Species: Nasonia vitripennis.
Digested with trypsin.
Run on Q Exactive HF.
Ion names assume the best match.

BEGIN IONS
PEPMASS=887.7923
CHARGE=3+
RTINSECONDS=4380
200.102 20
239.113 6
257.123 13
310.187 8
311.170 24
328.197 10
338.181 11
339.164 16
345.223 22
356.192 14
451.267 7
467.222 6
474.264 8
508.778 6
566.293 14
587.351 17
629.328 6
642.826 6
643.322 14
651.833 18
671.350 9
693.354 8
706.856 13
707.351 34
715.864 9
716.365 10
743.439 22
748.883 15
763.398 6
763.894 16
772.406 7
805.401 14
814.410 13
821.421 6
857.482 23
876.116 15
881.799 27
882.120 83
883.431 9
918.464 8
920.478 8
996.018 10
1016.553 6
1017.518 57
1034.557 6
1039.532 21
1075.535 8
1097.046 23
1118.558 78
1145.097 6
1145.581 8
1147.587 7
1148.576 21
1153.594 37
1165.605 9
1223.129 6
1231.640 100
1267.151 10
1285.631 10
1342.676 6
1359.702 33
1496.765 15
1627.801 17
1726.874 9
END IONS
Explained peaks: no ion series assigned
Ranking: none found